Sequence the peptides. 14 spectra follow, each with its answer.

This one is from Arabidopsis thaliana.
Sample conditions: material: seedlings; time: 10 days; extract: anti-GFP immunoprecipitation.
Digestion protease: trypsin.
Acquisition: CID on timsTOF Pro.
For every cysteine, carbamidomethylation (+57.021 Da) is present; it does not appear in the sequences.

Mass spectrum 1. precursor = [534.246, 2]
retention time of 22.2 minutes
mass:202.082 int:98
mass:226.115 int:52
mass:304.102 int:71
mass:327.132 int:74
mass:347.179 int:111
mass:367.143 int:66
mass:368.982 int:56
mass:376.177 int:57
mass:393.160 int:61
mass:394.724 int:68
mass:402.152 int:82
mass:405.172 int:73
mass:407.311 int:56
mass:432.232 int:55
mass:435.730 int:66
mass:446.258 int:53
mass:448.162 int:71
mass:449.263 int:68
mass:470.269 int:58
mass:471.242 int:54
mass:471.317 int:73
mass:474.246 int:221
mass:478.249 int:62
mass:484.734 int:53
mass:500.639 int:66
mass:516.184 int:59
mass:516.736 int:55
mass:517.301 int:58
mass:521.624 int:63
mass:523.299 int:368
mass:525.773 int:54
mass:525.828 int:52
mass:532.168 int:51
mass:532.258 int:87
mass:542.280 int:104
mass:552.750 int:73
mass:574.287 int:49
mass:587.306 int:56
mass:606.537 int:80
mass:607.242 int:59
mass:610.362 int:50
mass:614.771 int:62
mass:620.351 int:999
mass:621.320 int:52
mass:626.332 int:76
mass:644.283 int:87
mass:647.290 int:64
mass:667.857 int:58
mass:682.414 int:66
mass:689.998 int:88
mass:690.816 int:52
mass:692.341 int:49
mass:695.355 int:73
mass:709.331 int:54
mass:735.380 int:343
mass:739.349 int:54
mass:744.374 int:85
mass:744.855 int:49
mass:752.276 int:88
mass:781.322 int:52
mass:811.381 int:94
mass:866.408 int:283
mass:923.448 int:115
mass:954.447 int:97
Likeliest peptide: SGGMDPGGYVK
Confidence: 90%
Modified residues: none
Share of listed intensity explained: 29%
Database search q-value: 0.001
Observed mass: 1066.477 Da
Residues the ladder does not order: S1-G3, P6-K11
Explained peaks: 620.351 is y6; 735.380 is y7; 866.408 is y8; 202.082 is b3; 327.132 is internal DPGG

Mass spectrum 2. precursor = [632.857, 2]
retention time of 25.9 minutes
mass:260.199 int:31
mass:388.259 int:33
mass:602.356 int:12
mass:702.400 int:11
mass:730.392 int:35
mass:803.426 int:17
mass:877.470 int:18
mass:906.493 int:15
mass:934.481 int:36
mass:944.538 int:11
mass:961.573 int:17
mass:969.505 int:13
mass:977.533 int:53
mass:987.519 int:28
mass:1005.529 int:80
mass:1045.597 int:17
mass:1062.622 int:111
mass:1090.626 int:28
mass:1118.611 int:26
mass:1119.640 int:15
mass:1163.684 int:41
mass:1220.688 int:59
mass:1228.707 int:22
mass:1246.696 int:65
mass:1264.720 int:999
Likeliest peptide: TTTGNRVFGALK
Confidence: 99%
Modified residues: none
Share of listed intensity explained: 87%
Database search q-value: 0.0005
Observed mass: 1263.699 Da
Residues the ladder does not order: G4-V7
Explained peaks: 1264.720 is precursor; 1062.622 is y10; 1005.529 is b10; 977.533 is a10; 1163.684 is y11; 934.481 is b9; 730.392 is b7; 388.259 is y4; 260.199 is y2; 987.519 is b10-H2O; 1118.611 is b11; 877.470 is b8; 961.573 is y9; 1045.597 is y10-NH3; 906.493 is a9; 944.538 is y9-NH3; 702.400 is a7

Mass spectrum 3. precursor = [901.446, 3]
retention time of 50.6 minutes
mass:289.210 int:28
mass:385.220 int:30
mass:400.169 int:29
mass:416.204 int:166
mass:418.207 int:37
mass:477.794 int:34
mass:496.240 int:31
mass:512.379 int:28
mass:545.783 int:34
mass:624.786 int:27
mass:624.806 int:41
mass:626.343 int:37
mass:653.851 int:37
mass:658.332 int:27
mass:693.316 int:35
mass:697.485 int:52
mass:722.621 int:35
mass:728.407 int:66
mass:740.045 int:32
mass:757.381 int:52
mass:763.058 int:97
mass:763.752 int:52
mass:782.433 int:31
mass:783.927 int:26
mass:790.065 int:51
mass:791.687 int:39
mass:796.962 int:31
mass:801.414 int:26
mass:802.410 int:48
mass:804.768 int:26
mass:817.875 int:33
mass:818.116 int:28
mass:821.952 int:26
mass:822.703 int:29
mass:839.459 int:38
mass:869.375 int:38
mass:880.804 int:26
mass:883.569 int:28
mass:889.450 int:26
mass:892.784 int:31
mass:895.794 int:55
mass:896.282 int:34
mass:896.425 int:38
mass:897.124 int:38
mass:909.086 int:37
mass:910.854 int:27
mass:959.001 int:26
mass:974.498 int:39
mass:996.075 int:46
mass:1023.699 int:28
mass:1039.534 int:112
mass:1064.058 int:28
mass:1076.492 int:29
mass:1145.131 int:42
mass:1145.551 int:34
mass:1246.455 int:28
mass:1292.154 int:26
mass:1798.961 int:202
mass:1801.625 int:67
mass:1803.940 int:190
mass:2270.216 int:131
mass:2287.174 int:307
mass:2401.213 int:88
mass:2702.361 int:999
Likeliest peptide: MGINPIMM[+15.9949]SAGELESGNAGEPAKLIR
Confidence: 85%
Runners-up: MGINPIM[+15.9949]MSAGELESGNAGEPAKLIR (confidence 5%)
The doubt is over which residue is modified.
Modified residues: oxidation on M8
Share of listed intensity explained: 48%
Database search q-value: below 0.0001
Observed mass: 2701.316 Da
Residues the ladder does not order: M1-I3, P5-I6, S9-N17, A18-E20, P21-R26
Explained peaks (first sequence): 2702.361 is precursor; 2287.174 is y22; 1798.961 is y18; 416.204 is b4; 2401.213 is y23; 895.794 is precursor-NH3+++; 697.485 is y6; 757.381 is b7; 626.343 is b6; 477.794 is y9++; 783.927 is y15-NH3++

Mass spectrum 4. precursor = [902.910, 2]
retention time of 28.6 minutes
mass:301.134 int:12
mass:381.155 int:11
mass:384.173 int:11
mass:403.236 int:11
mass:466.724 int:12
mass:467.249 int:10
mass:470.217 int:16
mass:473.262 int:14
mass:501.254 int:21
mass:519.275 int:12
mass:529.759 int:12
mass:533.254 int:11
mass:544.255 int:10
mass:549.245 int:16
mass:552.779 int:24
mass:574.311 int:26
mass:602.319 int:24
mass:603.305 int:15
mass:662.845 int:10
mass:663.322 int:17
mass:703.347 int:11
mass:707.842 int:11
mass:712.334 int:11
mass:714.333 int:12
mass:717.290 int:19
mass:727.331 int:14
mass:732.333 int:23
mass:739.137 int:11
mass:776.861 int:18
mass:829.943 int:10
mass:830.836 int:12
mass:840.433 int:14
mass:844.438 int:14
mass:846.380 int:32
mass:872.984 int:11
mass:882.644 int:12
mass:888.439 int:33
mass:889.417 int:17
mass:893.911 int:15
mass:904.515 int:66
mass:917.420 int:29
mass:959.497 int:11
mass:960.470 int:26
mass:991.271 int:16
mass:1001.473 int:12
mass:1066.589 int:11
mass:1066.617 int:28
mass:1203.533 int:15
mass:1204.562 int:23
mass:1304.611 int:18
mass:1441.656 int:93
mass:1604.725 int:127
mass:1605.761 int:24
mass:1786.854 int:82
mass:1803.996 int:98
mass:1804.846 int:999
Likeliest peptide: SLYHTEDAPQEMVER
Confidence: 90%
Modified residues: none
Share of listed intensity explained: 63%
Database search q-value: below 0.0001
Observed mass: 1803.805 Da
Residues the ladder does not order: S1-L2, T5-D7, P9-Q10, E11-M12, V13-R15
Explained peaks: 1804.846 is precursor; 1604.725 is y13; 1441.656 is y12; 888.439 is y7; 846.380 is b7; 917.420 is b8; 501.254 is b4; 1304.611 is y11; 663.322 is y5; 889.417 is a8; 893.911 is precursor-H2O++; 403.236 is y3; 712.334 is y12-H2O++

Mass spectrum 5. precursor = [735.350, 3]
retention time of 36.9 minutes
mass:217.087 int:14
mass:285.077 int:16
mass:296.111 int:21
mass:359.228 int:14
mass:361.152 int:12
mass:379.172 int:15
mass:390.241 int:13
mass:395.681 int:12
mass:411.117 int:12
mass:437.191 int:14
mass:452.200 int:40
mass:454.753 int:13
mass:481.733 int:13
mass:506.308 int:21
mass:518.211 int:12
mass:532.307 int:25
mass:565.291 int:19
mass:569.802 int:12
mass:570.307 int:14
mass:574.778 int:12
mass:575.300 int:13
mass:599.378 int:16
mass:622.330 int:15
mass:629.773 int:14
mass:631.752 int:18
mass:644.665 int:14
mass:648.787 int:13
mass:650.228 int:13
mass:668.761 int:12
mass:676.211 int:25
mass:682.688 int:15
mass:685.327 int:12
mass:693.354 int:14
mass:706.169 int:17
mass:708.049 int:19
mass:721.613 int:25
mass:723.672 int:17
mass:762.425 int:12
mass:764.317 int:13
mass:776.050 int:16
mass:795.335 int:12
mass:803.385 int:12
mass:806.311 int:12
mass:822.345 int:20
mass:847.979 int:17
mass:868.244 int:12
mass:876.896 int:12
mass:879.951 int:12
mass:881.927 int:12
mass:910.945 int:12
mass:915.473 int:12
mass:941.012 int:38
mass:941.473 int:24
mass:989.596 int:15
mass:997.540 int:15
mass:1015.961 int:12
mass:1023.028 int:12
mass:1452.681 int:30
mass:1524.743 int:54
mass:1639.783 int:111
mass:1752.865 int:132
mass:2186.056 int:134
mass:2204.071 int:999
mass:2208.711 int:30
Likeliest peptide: CYKLDGVDDTEEYLATRR
Confidence: 90%
Modified residues: only the fixed ones
Share of listed intensity explained: 20%
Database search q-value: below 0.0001
Observed mass: 2203.028 Da
Residues the ladder does not order: C1-K3, G6-D9, T10-E11, Y13-R18
Explained peaks: 1752.865 is y15; 1639.783 is y14; 1524.743 is y13; 452.200 is b3; 296.111 is a2; 565.291 is b4; 599.378 is y5-NH3; 570.307 is y9++ isotope; 648.787 is b11++; 390.241 is y6++; 454.753 is y7++; 762.425 is y6-NH3; 569.802 is y9++

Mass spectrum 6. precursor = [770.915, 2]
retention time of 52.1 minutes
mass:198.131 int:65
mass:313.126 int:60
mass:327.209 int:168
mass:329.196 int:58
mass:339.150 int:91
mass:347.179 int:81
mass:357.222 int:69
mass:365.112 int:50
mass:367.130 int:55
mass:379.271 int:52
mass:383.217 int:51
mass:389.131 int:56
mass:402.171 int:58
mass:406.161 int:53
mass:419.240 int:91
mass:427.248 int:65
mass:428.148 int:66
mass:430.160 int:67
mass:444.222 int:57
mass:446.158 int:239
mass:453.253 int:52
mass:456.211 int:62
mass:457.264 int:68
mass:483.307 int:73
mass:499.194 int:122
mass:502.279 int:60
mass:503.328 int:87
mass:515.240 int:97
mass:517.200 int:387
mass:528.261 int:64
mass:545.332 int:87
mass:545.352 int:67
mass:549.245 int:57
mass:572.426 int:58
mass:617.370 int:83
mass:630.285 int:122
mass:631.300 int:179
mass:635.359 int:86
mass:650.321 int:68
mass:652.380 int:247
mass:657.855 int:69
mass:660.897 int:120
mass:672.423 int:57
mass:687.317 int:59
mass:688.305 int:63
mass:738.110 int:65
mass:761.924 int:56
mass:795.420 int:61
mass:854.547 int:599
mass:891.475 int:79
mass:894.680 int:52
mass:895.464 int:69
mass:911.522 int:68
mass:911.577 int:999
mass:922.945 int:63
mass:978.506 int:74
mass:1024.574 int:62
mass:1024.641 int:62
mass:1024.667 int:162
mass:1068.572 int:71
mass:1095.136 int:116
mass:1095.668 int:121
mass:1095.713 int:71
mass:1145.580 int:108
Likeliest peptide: DSQDALGPLVDVALK
Confidence: 90%
Modified residues: none
Share of listed intensity explained: 42%
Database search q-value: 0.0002
Observed mass: 1539.815 Da
Residues the ladder does not order: D1-D4, P8-V10, D11-K15
Explained peaks: 911.577 is y9; 854.547 is y8; 517.200 is b5; 446.158 is b4; 630.285 is b6; 1095.668 is y11; 660.897 is y13-H2O++; 545.332 is y5; 978.506 is b10-H2O; 428.148 is b4-H2O; 1024.641 is y10; 761.924 is precursor-H2O++

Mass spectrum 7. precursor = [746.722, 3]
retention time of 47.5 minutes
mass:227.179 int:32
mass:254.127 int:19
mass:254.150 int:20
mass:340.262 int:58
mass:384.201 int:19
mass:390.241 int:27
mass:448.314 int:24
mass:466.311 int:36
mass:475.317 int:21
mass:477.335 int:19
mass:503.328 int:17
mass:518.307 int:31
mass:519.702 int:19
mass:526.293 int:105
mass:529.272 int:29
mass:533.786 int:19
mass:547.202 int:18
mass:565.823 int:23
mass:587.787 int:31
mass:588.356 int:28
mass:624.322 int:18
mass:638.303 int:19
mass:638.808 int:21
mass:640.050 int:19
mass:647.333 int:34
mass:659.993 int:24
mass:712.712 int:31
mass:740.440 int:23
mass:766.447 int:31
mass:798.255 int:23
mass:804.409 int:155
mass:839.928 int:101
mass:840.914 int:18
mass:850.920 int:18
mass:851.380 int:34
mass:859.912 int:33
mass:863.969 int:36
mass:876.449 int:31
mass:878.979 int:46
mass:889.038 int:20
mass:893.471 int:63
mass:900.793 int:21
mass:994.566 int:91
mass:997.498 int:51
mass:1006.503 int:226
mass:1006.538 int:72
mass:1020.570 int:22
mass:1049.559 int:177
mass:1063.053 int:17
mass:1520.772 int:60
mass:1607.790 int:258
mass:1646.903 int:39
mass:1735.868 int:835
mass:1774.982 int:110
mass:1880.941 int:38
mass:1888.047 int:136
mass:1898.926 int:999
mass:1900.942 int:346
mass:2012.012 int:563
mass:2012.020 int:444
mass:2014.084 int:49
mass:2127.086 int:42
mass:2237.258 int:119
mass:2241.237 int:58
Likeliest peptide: LLIYGASNLEDGVPSRFSGSR
Confidence: 90%
Modified residues: none
Share of listed intensity explained: 62%
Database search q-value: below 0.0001
Observed mass: 2237.144 Da
Residues the ladder does not order: N8-L9, E10-D11, G12-V13, P14-R21
Explained peaks: 1898.926 is y18; 1735.868 is y17; 2012.012 is y19; 1607.790 is y15; 1006.503 is y19++; 1049.559 is y10; 804.409 is y15++; 839.928 is y16++; 893.471 is y8; 1520.772 is y14; 340.262 is b3; 997.498 is y19-H2O++; 1880.941 is y18-H2O; 647.333 is y12++; 859.912 is y17-NH3++; 227.179 is b2; 876.449 is y8-NH3; 390.241 is internal LIY; 638.808 is y12-NH3++; 638.303 is y12-H2O++; 503.328 is b4; 1063.053 is y20++

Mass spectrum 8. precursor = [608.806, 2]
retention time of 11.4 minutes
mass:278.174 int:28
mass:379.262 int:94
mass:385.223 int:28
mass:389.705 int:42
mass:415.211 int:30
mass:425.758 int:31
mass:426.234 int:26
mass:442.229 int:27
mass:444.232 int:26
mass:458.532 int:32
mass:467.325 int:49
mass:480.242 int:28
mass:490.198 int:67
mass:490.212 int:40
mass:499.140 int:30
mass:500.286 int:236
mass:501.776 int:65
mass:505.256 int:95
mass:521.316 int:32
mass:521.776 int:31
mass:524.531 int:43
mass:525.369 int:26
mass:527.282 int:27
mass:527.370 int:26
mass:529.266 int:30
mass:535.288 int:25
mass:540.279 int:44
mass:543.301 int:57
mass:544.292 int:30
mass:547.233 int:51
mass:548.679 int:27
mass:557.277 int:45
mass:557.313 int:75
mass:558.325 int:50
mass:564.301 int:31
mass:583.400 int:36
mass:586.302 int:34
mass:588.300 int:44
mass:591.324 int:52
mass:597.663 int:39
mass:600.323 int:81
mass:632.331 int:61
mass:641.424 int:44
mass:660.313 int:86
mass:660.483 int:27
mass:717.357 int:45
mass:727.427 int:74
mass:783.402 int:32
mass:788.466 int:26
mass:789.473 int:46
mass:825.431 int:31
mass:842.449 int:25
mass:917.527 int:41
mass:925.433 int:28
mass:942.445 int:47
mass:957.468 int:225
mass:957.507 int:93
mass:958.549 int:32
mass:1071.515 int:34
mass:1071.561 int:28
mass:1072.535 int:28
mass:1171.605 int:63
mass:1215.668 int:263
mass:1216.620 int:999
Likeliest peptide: MKDDGLGPQQK
Confidence: 99%
Modified residues: none
Share of listed intensity explained: 47%
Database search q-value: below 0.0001
Observed mass: 1215.597 Da
Residues the ladder does not order: M1-K2, P8-Q9, Q10-K11
Explained peaks: 1216.620 is precursor; 500.286 is y4; 957.468 is y9; 660.313 is b6; 557.313 is y5; 727.427 is y7; 490.198 is b4; 547.233 is b5; 942.445 is b9; 540.279 is y5-NH3; 825.431 is y8-NH3; 385.223 is y3-H2O; 925.433 is b9-NH3; 842.449 is y8

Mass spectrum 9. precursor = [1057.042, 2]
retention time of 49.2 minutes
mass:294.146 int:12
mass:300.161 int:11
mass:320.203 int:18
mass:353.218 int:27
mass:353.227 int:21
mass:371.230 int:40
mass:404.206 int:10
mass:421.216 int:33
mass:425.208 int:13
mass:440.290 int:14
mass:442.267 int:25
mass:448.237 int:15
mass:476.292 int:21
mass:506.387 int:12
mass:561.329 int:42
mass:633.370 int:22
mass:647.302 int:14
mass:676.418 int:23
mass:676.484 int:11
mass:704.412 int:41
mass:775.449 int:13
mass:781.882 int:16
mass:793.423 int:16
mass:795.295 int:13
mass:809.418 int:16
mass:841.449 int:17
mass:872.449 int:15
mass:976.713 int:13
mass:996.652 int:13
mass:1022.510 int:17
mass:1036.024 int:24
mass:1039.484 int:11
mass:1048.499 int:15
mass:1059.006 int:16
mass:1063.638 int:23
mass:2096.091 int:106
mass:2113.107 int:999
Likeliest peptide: EKLAYVALDYEQELETAK
Confidence: 90%
Modified residues: none
Share of listed intensity explained: 9%
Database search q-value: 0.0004
Observed mass: 2112.069 Da
Residues the ladder does not order: E1-L3, Y5-A7, L8-E13, E15-K18
Explained peaks: 561.329 is y5; 371.230 is b3; 353.218 is b3-H2O; 442.267 is b4; 448.237 is y4; 775.449 is b7

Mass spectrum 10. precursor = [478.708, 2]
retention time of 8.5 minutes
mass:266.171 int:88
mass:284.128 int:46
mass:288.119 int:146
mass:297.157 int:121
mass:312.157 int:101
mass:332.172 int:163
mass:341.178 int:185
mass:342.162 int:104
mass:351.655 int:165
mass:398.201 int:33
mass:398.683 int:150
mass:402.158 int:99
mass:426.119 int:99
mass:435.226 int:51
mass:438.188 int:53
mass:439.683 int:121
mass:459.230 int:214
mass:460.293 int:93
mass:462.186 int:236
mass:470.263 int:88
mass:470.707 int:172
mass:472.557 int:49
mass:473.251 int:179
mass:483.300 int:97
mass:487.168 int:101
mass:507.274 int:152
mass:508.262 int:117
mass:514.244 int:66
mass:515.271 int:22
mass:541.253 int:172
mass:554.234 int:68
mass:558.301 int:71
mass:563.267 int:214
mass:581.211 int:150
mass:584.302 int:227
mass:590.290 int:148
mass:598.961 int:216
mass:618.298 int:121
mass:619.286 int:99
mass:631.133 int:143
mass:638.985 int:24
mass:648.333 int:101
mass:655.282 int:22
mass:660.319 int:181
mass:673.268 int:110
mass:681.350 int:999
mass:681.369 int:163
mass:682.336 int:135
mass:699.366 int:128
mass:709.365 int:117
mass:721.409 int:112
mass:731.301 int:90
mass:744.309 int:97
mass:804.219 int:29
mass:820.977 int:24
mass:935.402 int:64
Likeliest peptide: CDPNWHK
Confidence: 90%
Modified residues: only the fixed ones
Share of listed intensity explained: 23%
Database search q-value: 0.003
Observed mass: 955.401 Da
Residues the ladder does not order: W5-K7
Explained peaks: 681.350 is y5; 584.302 is y4; 341.178 is y5++; 398.683 is y6++; 487.168 is b4; 438.188 is internal NWH

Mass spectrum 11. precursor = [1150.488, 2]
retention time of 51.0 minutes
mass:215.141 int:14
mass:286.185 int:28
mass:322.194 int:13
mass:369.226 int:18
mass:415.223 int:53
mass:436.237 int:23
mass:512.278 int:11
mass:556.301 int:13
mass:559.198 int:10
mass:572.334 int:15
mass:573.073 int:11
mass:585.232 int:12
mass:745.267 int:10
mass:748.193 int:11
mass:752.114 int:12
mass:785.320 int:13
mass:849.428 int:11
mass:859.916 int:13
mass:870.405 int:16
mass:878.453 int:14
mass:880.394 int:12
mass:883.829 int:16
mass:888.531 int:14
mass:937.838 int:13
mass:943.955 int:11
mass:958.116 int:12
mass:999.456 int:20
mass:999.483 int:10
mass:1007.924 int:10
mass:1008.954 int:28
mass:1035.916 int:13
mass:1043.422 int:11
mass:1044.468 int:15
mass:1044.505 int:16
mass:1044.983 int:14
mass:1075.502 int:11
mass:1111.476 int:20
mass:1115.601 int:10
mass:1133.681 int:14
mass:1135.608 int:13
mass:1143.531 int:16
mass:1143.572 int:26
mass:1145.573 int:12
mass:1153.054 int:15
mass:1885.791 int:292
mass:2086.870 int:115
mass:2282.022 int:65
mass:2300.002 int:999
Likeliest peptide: TLAEPGDWECPSCDFVNFR
Confidence: 99%
Modified residues: only the fixed ones
Share of listed intensity explained: 69%
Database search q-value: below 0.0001
Observed mass: 2298.961 Da
Residues the ladder does not order: T1-L2, G6-W8, C10-P11, S12-V16, F18-R19
Explained peaks: 2300.002 is precursor; 1885.791 is y15; 415.223 is b4; 436.237 is y3; 999.456 is b9; 870.405 is b8; 1044.468 is y8; 215.141 is b2; 322.194 is y2; 512.278 is b5; 1007.924 is y16++; 745.267 is internal PGDWEC

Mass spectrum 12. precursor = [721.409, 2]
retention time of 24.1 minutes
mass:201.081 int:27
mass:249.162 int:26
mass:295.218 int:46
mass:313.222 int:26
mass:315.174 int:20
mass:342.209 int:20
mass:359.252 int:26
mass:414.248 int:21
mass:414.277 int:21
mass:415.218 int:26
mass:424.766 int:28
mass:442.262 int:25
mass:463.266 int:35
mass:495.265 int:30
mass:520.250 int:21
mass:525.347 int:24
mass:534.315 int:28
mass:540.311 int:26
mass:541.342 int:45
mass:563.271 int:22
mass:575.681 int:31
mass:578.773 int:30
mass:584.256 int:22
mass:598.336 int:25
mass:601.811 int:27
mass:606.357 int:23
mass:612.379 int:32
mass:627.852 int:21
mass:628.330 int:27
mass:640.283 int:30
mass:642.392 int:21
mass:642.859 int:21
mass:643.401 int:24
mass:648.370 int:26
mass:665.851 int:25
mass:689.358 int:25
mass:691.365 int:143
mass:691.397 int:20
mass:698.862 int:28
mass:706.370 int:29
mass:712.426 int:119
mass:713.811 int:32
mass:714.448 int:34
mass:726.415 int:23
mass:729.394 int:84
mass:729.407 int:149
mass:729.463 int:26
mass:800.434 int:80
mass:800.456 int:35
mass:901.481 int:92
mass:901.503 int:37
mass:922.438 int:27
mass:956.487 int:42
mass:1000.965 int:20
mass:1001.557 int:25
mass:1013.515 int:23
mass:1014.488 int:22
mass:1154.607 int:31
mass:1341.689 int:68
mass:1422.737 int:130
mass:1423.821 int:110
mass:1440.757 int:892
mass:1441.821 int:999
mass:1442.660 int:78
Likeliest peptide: EALKSISDRPGIR
Confidence: 90%
Modified residues: none
Share of listed intensity explained: 7%
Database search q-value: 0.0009
Observed mass: 1440.803 Da
Residues the ladder does not order: E1-K4, S5-I6, D8-G11, I12-R13
Explained peaks: 729.407 is b7; 800.434 is y7; 1154.607 is b11; 648.370 is y12-NH3++; 442.262 is b4

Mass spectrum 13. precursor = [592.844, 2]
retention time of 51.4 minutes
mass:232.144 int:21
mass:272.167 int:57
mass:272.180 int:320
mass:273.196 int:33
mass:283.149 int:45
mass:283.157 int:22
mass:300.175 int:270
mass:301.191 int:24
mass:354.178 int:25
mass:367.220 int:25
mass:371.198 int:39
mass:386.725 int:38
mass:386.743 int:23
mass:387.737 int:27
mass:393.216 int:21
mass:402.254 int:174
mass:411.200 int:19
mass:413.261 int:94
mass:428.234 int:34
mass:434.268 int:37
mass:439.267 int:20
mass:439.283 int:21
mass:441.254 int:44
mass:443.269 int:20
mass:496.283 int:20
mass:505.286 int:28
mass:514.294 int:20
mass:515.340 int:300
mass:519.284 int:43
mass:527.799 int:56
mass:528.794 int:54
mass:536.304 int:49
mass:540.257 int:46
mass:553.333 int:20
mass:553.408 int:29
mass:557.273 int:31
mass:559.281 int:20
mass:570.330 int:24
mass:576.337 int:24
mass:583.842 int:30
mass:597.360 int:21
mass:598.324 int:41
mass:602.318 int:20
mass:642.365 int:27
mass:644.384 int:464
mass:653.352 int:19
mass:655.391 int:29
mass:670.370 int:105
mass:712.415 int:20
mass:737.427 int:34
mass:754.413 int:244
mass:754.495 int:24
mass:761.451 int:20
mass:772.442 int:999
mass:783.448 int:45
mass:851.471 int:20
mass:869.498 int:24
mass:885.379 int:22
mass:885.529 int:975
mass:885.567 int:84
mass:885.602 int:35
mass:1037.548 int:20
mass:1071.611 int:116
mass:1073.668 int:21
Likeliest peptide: IWLQELGLGR
Confidence: 99%
Modified residues: none
Share of listed intensity explained: 73%
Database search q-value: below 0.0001
Observed mass: 1183.673 Da
Residues the ladder does not order: G7-L8, G9-R10
Explained peaks: 772.442 is y7; 885.529 is y8; 644.384 is y6; 272.180 is a2; 515.340 is y5; 300.175 is b2; 402.254 is y4; 1071.611 is y9; 670.370 is b5; 413.261 is b3; 527.799 is y9-NH3++; 536.304 is y9++; 783.448 is b6; 371.198 is internal LQE; 386.725 is y7++; 428.234 is internal WLQ; 583.842 is precursor-H2O++; 232.144 is y2; 443.269 is y8++

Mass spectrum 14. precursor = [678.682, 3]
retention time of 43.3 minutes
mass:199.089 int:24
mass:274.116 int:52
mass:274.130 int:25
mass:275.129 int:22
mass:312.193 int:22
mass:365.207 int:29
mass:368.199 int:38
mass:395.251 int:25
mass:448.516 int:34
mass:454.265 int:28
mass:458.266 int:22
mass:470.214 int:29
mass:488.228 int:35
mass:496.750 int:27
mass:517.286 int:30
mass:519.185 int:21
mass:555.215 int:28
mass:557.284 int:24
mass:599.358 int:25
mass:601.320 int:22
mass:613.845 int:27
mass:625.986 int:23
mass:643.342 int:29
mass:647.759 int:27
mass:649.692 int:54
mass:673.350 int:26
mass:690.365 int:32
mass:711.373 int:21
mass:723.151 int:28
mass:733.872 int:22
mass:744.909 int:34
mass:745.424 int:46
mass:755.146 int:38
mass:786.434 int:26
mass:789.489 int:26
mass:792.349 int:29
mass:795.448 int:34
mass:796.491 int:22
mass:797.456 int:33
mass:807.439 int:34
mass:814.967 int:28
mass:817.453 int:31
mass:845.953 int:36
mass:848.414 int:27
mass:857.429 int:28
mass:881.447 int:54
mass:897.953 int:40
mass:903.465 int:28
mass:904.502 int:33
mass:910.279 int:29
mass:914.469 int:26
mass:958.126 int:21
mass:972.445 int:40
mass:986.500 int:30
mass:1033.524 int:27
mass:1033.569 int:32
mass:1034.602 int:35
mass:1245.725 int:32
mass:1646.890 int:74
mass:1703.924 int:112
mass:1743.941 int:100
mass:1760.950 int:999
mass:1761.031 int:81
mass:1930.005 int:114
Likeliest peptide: SWGGGTGWIVEDAKDKISK
Confidence: 90%
Modified residues: none
Share of listed intensity explained: 53%
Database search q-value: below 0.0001
Observed mass: 2033.024 Da
Residues the ladder does not order: S1-W2, G7-W8, I9-V10, A13-K19
Explained peaks: 1760.950 is y17; 1930.005 is y18-NH3; 1703.924 is y16; 1743.941 is y17-NH3; 1646.890 is y15; 274.116 is b2; 795.448 is y14++; 744.909 is y13++; 904.502 is y8; 1033.569 is y9; 1245.725 is y11; 517.286 is y9++; 786.434 is y14-H2O++; 789.489 is y7; 395.251 is y7++